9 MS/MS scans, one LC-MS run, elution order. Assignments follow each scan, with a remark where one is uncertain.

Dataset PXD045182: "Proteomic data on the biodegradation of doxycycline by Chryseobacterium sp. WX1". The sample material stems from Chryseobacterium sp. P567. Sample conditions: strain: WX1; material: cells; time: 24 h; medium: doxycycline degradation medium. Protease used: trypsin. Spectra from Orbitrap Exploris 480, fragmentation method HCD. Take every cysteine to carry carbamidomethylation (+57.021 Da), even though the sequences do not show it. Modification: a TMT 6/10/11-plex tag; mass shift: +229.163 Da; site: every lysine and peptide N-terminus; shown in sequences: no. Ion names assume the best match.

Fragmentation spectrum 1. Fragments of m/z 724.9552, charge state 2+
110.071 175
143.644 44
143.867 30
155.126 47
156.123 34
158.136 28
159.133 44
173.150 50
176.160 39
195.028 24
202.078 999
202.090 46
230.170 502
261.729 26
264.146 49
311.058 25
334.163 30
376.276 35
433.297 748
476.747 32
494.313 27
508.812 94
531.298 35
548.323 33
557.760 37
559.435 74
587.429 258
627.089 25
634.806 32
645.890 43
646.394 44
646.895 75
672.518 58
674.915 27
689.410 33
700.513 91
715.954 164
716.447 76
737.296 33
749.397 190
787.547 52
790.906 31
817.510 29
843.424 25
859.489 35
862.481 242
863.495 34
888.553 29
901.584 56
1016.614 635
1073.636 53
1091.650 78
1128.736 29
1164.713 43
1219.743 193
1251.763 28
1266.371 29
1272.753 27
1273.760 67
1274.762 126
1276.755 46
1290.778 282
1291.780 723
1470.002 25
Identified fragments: 376.276 -> y1 +K | 433.297 -> y2 +G | 548.323 -> y3 +D | 749.397 -> y5 +SN | 862.481 -> y6 +I | 587.429 -> b1 +K | 700.513 -> b2 +I | 787.547 -> b3 +S | 901.584 -> b4 +N | 1016.614 -> b5 +D | 508.812 -> b5²⁺ | 1073.636 -> b6 +G | 531.298 -> y3-NH3 | 559.435 -> a1 | 672.518 -> a2 | 715.954 -> p-H2O²⁺ | 716.447 -> p-NH3²⁺ | 230.170 -> whole tag
Leading candidate: KISNDGK
Estimated confidence: 75%
Also possible: n/a
Precursor neutral mass: 1447.896 Da

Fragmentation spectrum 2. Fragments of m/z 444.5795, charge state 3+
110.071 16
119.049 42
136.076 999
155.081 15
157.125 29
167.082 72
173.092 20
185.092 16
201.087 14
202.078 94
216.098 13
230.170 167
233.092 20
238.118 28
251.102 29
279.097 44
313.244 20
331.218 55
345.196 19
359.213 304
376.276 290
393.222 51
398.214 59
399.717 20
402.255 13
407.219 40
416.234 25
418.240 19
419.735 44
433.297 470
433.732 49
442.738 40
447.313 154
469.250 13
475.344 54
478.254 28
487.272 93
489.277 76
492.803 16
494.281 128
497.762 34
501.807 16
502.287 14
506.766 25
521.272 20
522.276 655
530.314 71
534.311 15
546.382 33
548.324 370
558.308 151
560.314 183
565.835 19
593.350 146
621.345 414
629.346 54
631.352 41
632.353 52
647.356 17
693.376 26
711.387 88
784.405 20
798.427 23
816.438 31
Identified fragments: 376.276 -> y1 +K | 433.297 -> y2 +G | 548.324 -> y3 +D | 711.387 -> y4 +Y | 359.213 -> b1 +E | 522.276 -> b2 +Y | 621.345 -> b3 +V | 784.405 -> b4 +Y | 530.314 -> y3-H2O | 693.376 -> y4-H2O | 478.254 -> y6-H2O²⁺ | 331.218 -> a1 | 494.281 -> a2 | 593.350 -> a3 | 251.102 -> internal YD-CO | 279.097 -> internal YD | 136.076 -> imm(Y) | 230.170 -> whole tag
Leading candidate: EYVYDGK
Estimated confidence: 90%
Also possible: n/a
Precursor error: -0.6 ppm
Explained intensity: 69%
Precursor neutral mass: 1330.717 Da

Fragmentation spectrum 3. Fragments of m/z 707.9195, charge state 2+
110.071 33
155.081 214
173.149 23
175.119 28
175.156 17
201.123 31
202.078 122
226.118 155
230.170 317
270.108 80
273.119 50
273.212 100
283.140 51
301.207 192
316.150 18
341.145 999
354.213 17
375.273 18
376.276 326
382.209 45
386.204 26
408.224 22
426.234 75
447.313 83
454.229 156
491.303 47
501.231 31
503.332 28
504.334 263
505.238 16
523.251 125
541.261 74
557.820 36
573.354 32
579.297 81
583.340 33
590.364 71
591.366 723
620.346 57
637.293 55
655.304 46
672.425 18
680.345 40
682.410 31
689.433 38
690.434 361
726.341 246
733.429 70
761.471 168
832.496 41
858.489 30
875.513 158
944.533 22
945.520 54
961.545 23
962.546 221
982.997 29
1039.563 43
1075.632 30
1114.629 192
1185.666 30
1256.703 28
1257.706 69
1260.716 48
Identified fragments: 376.276 -> y1 +K | 491.303 -> y2 +D | 620.346 -> y3 +E | 733.429 -> y4 +I | 832.496 -> y5 +V | 1114.629 -> y8 +PGQ | 557.820 -> y8²⁺ | 301.207 -> b1 +A | 583.340 -> b4 +PGQ | 682.410 -> b5 +V | 1039.563 -> b8 +IED | 273.212 -> a1 | 230.170 -> whole tag
Leading candidate: APGQVIEDK
Estimated confidence: 90%
Also possible: n/a
Precursor error: +0.8 ppm
Explained intensity: 21%
Precursor neutral mass: 1413.824 Da

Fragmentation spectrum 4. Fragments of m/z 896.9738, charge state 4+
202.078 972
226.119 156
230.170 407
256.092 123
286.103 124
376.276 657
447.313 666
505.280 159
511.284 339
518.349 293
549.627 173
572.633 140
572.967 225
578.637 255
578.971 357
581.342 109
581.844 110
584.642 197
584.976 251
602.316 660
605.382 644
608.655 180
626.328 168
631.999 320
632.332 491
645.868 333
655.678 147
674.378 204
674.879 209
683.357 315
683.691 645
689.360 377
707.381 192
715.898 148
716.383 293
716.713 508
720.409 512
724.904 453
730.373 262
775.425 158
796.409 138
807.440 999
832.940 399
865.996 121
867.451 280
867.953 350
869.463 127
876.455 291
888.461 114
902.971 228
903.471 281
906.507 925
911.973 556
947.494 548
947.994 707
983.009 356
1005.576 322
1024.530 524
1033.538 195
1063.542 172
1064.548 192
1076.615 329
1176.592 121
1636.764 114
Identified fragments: 376.276 -> y1 +K | 447.313 -> y2 +A | 518.349 -> y3 +A | 605.382 -> y4 +S | 720.409 -> y5 +D | 807.440 -> y6 +S | 906.507 -> y7 +V | 1005.576 -> y8 +V | 1076.615 -> y9 +A | 581.342 -> b7²⁺ | 645.868 -> b8²⁺ +E | 674.378 -> b9²⁺ +G | 724.904 -> b10²⁺ +T | 775.425 -> b11²⁺ +T | 832.940 -> b12²⁺ +D | 876.455 -> b13²⁺ +S | 911.973 -> b14²⁺ +A | 947.494 -> b15²⁺ +A | 983.009 -> b16²⁺ +A | 1033.538 -> b17²⁺ +T | 715.898 -> b10-H2O²⁺ | 716.383 -> b10-NH3²⁺ | 867.451 -> b13-H2O²⁺ | 902.971 -> b14-H2O²⁺ | 1024.530 -> b17-H2O²⁺ | 230.170 -> whole tag | 581.844 -> b7²⁺+i | 674.879 -> b9²⁺+i | 867.953 -> b13-H2O²⁺+i | 903.471 -> b14-H2O²⁺+i | 947.994 -> b15²⁺+i
Leading candidate: KTEATATEGTTDSAAATVADSAAVVSDSAAK
Estimated confidence: 99%
Also possible: n/a
Precursor error: -0.3 ppm
Explained intensity: 59%
Precursor neutral mass: 3583.866 Da

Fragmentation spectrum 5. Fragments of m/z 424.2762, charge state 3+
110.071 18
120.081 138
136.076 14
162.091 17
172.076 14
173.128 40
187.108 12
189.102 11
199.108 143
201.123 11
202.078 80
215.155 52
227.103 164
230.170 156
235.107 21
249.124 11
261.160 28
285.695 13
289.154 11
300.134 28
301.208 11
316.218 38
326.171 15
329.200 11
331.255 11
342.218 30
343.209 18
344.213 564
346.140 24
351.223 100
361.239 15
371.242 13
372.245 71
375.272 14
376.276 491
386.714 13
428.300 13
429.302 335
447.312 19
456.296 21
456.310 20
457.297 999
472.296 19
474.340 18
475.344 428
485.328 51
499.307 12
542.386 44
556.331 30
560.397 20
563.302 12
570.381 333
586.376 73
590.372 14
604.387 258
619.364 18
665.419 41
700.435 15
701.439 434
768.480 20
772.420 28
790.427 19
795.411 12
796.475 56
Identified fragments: 376.276 -> y1 +K | 475.344 -> y2 +V | 604.387 -> y3 +E | 701.439 -> y4 +P | 351.223 -> y4²⁺ | 344.213 -> b1 +N | 457.297 -> b2 +I | 570.381 -> b3 +L | 796.475 -> b5 +PE | 586.376 -> y3-H2O | 342.218 -> y4-H2O²⁺ | 316.218 -> a1 | 429.302 -> a2 | 542.386 -> a3 | 768.480 -> a5 | 199.108 -> internal PE-CO | 227.103 -> internal PE | 326.171 -> internal PEV | 230.170 -> whole tag
Leading candidate: NILPEVK
Estimated confidence: 90%
Also possible: n/a
Precursor error: +0.4 ppm
Explained intensity: 81%
Precursor neutral mass: 1269.807 Da

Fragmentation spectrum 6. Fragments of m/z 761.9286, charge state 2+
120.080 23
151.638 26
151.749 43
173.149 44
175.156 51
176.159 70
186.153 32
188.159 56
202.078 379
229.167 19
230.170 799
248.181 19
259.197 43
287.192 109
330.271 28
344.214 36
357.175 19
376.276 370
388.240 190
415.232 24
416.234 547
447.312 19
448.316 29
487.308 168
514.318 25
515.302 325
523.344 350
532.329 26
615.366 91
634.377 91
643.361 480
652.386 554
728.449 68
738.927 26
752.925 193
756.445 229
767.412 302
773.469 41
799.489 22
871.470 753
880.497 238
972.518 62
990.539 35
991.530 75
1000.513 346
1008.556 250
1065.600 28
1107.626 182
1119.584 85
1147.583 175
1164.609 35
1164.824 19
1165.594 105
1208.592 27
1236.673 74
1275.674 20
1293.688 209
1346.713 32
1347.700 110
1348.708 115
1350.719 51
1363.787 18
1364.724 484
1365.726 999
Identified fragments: 376.276 -> y1 +K | 523.344 -> y2 +F | 652.386 -> y3 +E | 767.412 -> y4 +D | 880.497 -> y5 +L | 1008.556 -> y6 +Q | 1107.626 -> y7 +V | 1236.673 -> y8 +E | 287.192 -> b1 +G | 416.234 -> b2 +E | 515.302 -> b3 +V | 643.361 -> b4 +Q | 756.445 -> b5 +L | 871.470 -> b6 +D | 1000.513 -> b7 +E | 1147.583 -> b8 +F | 634.377 -> y3-H2O | 990.539 -> y6-H2O | 991.530 -> y6-NH3 | 259.197 -> a1 | 388.240 -> a2 | 487.308 -> a3 | 615.366 -> a4 | 728.449 -> a5 | 972.518 -> a7 | 1119.584 -> a8 | 752.925 -> p-H2O²⁺ | 357.175 -> internal EVQ | 120.080 -> imm(F) | 230.170 -> whole tag
Leading candidate: GEVQLDEFK
Estimated confidence: 99%
Also possible: n/a
Precursor error: -1.2 ppm
Explained intensity: 69%
Precursor neutral mass: 1521.843 Da

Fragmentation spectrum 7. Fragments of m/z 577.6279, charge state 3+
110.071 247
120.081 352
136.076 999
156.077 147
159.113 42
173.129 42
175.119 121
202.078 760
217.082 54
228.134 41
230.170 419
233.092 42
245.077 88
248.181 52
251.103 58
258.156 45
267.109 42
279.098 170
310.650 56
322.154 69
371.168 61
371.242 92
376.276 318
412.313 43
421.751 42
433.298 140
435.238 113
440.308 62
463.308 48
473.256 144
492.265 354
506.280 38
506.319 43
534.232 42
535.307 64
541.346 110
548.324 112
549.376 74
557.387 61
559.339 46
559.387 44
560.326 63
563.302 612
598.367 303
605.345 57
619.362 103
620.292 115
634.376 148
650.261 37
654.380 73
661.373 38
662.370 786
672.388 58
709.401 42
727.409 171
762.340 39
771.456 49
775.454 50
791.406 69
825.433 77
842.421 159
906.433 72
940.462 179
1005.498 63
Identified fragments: 175.119 -> y1 +R | 322.154 -> y2 +M[+15.9949] | 435.238 -> y3 +I | 548.324 -> y4 +L | 605.345 -> y5 +G | 791.406 -> y7 +EG | 906.433 -> y8 +D | 492.265 -> b2 +FD | 563.302 -> b3 +A | 662.370 -> b4 +V | 825.433 -> b5 +Y | 940.462 -> b6 +D | 258.156 -> y2-CH4SO | 371.242 -> y3-CH4SO | 541.346 -> y5-CH4SO | 598.367 -> y6-CH4SO | 727.409 -> y7-CH4SO | 1005.498 -> y9-CH4SO | 535.307 -> a3 | 634.376 -> a4 | 217.082 -> internal DE-CO | 228.134 -> internal GGL | 245.077 -> internal DE | 251.103 -> internal YD-CO | 279.098 -> internal YD | 120.081 -> imm(F) | 136.076 -> imm(Y) | 230.170 -> whole tag
Leading candidate: FDAVYDEGGLIM[+15.9949]R
Estimated confidence: 95%
Also possible: n/a
Precursor error: +4.1 ppm
Explained intensity: 63%
Precursor neutral mass: 1729.862 Da

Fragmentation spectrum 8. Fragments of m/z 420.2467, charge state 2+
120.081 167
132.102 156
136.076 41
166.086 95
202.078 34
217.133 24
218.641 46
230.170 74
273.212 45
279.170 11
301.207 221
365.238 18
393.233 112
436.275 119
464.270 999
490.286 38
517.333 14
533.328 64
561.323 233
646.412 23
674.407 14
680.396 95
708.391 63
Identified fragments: no assignments
Leading candidate: unknown
Precursor neutral mass: 838.479 Da

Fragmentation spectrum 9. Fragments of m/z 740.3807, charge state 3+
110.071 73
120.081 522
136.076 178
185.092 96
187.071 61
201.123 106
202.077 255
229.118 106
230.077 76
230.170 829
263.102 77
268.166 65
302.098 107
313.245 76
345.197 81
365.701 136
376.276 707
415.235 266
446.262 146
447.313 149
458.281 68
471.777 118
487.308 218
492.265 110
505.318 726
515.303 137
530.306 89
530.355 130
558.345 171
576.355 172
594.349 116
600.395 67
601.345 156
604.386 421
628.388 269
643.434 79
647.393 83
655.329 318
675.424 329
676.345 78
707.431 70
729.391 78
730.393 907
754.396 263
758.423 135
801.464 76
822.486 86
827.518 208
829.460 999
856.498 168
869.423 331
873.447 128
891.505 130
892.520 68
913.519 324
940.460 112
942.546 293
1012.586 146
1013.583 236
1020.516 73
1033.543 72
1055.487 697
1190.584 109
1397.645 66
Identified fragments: 376.276 -> y1 +K | 505.318 -> y2 +E | 604.386 -> y3 +V | 675.424 -> y4 +A | 822.486 -> y5 +F | 345.197 -> b1 +D | 492.265 -> b2 +F | 655.329 -> b3 +Y | 754.396 -> b4 +V | 869.423 -> b5 +D | 940.460 -> b6 +A | 1055.487 -> b7 +D | 1397.645 -> b10 +IND | 487.308 -> y2-H2O | 1033.543 -> y7-H2O | 302.098 -> internal DAD | 120.081 -> imm(F) | 136.076 -> imm(Y) | 230.170 -> whole tag
Leading candidate: DFYVDADINDFAVEK
Estimated confidence: 99%
Also possible: n/a
Precursor error: +0.1 ppm
Explained intensity: 45%
Precursor neutral mass: 2218.120 Da